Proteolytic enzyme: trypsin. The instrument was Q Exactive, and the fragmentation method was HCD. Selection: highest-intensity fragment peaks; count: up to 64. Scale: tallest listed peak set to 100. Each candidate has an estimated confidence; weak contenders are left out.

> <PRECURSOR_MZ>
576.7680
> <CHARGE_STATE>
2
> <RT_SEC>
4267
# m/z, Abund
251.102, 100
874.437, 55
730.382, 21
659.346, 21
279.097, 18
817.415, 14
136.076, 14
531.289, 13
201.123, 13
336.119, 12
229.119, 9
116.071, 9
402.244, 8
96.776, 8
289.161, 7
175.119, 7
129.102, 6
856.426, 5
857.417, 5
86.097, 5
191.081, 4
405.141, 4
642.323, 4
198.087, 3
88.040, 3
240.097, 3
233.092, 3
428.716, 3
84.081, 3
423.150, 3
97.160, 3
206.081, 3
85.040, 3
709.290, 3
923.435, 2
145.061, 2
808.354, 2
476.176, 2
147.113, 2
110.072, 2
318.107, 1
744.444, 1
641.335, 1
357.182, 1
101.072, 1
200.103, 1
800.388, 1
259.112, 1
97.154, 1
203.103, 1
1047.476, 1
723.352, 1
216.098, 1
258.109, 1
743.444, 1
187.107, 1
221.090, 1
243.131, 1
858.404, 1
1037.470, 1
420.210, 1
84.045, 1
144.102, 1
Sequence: DYGSAQELNR 0.99
Elemental formula: C47H73N15O19
Intensity explained: 80%
Observed mass: 1151.521 Da
Order not shown by the fragments: D1-Y2
Explained peaks:
* 175.119 = y1
* 289.161 = y2
* 402.244 = y3
* 531.289 = y4
* 659.346 = y5
* 730.382 = y6
* 817.415 = y7
* 874.437 = y8
* 279.097 = b2
* 336.119 = b3
* 423.150 = b4
* 641.335 = y5-H2O
* 642.323 = y5-NH3
* 357.182 = y6-NH3++
* 800.388 = y7-NH3
* 856.426 = y8-H2O
* 857.417 = y8-NH3
* 428.716 = y8-H2O++
* 318.107 = b3-H2O
* 405.141 = b4-H2O
* 476.176 = b5-H2O
* 88.040 = a1
* 251.102 = a2
* 145.061 = int(GS)
* 198.087 = int(GSA-H2O)
* 200.103 = int(AQ)
* 216.098 = int(GSA)
* 221.090 = int(YG)
* 240.097 = int(QE-H2O)
* 243.131 = int(EL)
* 258.109 = int(QE)
* 84.045 = imm(E-H2O)
* 86.097 = imm(L/I)
* 101.072 = imm(Q)
* 136.076 = imm(Y)